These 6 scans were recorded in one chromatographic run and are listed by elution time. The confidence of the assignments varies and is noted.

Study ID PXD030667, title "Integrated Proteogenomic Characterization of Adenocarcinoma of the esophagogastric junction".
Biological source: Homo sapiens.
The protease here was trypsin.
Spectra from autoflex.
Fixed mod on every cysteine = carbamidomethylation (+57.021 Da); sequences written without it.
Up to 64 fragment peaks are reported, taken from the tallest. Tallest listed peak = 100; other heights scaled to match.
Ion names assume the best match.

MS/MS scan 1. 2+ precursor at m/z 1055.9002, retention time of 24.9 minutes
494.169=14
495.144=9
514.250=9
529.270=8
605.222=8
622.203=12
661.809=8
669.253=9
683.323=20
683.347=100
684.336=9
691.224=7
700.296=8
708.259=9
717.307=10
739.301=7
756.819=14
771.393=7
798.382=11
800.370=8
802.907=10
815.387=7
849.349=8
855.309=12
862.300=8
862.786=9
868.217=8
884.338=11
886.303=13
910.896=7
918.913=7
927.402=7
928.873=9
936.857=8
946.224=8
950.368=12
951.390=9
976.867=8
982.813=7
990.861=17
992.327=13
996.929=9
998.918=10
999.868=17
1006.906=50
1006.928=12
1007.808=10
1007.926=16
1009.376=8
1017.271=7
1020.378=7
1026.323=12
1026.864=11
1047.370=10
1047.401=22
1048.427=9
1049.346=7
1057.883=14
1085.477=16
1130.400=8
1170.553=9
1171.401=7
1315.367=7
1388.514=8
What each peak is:
  529.270 y5
  683.347 y7
  798.382 y8
  927.402 y9
  1085.477 y11
  514.250 b5
  1026.323 b9
  950.368 y19-H3PO4 2+
  990.861 y19-NH3 2+
  1006.928 prec-H3PO4 2+
  1047.401 prec-NH3 2+
Call: LPSDTDDS[Phospho]DASEDPGPGAER (0.60); LPS[Phospho]DTDDSDASEDPGPGAER (0.20); LPSDT[Phospho]DDSDASEDPGPGAER (0.10)
These differ only in where the modification sits.
Taxon: Homo sapiens; Neutral mass: 2109.786 Da

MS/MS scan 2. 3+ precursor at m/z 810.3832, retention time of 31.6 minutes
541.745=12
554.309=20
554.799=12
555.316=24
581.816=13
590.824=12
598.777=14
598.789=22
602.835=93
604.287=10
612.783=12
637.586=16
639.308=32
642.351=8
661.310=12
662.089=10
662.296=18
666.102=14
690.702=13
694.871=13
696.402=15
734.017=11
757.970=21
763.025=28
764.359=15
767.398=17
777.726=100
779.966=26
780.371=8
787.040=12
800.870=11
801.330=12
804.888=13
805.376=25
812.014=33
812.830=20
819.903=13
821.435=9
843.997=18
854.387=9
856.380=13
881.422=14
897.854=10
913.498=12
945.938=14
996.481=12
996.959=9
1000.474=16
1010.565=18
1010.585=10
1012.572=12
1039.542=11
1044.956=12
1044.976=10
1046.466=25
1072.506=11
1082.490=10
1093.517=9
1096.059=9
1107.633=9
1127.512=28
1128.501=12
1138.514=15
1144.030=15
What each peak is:
  913.498 y8
  1010.565 y9
  1107.633 y10
  554.309 y10 2+
  602.835 y11 2+
  800.870 y14 2+
  734.017 y19 3+
  1144.030 y20 2+
  763.025 y20 3+
  1044.976 b19 2+
  1093.517 b20 2+
  1127.512 b11-H3PO4
  612.783 b12-H3PO4 2+
  661.310 b13-H3PO4 2+
  777.726 prec-H3PO4 3+
Call: AASSDQLRDNS[Phospho]PPPAFKPEPPK (0.75); AASS[Phospho]DQLRDNSPPPAFKPEPPK (0.10); AAS[Phospho]SDQLRDNSPPPAFKPEPPK (0.05)
These differ only in where the modification sits.
Taxon: Homo sapiens; Neutral mass: 2428.128 Da

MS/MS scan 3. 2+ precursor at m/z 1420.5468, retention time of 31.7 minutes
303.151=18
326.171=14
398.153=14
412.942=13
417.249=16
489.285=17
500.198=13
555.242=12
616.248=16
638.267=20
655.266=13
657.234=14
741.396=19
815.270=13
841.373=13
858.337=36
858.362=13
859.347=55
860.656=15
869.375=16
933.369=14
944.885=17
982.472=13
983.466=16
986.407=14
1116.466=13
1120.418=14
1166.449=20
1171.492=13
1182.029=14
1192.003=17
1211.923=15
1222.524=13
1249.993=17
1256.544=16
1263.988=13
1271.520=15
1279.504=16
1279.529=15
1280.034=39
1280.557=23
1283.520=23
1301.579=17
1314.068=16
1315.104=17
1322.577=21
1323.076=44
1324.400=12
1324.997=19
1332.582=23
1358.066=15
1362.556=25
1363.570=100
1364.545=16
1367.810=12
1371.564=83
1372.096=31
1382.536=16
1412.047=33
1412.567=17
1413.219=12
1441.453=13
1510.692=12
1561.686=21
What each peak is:
  417.249 y3
  841.373 y6
  1166.449 y9
  1279.529 y10
  500.198 b5
  858.337 b9
  986.407 b10
  1120.418 b21-NH3 2+
  1324.997 b24-NH3 2+
  1371.564 prec-H3PO4 2+
  1412.047 prec-NH3 2+
Call: SPDEATAADQESEDDLSAS[Phospho]RTS[Phospho]LER (0.25); SPDEATAADQESEDDLS[Phospho]ASRTS[Phospho]LER (0.15); SPDEATAADQES[Phospho]EDDLSASRTS[Phospho]LER (0.10); SPDEATAADQESEDDLSASRT[Phospho]S[Phospho]LER (0.05)
These differ only in where the modification sits.
Neutral mass: 2839.079 Da

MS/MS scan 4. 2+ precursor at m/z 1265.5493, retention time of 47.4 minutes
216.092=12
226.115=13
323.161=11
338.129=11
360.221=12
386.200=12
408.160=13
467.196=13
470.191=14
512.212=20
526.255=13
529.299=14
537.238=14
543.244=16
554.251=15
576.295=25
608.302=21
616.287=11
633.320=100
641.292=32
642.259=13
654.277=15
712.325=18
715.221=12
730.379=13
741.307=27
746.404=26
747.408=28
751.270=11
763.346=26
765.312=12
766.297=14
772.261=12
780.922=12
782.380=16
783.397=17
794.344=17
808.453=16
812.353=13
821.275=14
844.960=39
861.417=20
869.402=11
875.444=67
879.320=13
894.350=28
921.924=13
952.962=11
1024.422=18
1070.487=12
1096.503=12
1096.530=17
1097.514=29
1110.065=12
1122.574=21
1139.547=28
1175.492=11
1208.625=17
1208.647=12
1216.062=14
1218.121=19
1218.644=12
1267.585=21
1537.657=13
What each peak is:
  360.221 y3
  576.295 y5
  633.320 y6
  746.404 y7
  875.444 y8
  1139.547 y10
  1267.585 y11
  338.129 b3
  616.287 y6-NH3
  1096.530 y21-H3PO4 2+
  766.297 b8-H3PO4
  894.350 b9-H3PO4
Call: [Gln->pyro-Glu]-QEPSSQGS[Phospho]QSALQTYELGSENVK (0.40); [Gln->pyro-Glu]-QEPS[Phospho]SQGSQSALQTYELGSENVK (0.25); [Gln->pyro-Glu]-QEPSS[Phospho]QGSQSALQTYELGSENVK (0.15); [Gln->pyro-Glu]-QEPSSQGSQS[Phospho]ALQTYELGSENVK (0.10)
These differ only in where the modification sits.
Taxon: Homo sapiens; Neutral mass: 2529.084 Da

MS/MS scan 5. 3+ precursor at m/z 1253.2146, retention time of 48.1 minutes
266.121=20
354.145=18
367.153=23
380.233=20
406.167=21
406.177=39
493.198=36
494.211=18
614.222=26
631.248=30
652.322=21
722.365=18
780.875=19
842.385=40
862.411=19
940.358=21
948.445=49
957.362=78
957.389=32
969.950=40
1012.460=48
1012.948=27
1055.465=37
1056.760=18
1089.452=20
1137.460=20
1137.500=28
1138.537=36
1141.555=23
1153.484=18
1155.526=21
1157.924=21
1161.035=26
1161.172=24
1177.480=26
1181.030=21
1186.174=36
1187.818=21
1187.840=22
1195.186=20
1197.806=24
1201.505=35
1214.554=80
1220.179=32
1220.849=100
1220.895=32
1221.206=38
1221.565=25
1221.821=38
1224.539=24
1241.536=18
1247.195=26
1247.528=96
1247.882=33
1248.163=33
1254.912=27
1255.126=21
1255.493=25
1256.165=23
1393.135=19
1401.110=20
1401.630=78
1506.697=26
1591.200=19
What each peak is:
  948.445 y9
  780.875 y14 2+
  862.411 y15 2+
  1055.465 y19 2+
  1401.110 y26 2+
  406.177 b3
  493.198 b4
  957.362 b8
  1214.554 y11-H2O
  940.358 b8-NH3
  1137.460 b10-H2O
  1247.195 prec-H2O 3+
  1247.528 prec-NH3 3+
Call: NYQSSS[Phospho]PLPTVGSSYSSPDYSLQHFSSSPESQAR (0.40); NYQSS[Phospho]SPLPTVGSSYSSPDYSLQHFSSSPESQAR (0.05); NY[Phospho]QSSSPLPTVGSSYSSPDYSLQHFSSSPESQAR (0.05)
These differ only in where the modification sits.
Neutral mass: 3756.622 Da

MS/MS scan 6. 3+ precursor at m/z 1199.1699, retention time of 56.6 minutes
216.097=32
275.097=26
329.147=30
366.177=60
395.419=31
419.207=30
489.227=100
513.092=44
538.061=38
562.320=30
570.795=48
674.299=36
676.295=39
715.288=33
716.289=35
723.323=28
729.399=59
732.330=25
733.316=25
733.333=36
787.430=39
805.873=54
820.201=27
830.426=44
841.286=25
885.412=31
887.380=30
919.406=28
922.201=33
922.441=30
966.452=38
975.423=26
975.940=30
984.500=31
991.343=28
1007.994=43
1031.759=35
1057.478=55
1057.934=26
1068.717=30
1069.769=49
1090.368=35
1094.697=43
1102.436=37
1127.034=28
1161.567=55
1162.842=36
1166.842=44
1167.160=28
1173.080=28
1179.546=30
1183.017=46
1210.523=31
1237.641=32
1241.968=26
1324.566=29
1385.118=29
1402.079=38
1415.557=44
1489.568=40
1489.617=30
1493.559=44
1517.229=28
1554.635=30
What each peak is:
  489.227 y5
  562.320 b5
  975.940 b16 2+
  1324.566 b22 2+
  216.097 y2-H2O
  715.288 y8-NH3
Call: LITSFLELHCLES[Phospho]PTELSQS[Phospho]SDSEAGDPASQS (0.15); LITSFLELHCLES[Phospho]PTELSQSS[Phospho]DSEAGDPASQS (0.15); LITSFLELHCLES[Phospho]PTELS[Phospho]QSSDSEAGDPASQS (0.10); LITSFLELHCLES[Phospho]PTELSQSSDS[Phospho]EAGDPASQS (0.10)
These differ only in where the modification sits.
Neutral mass: 3594.488 Da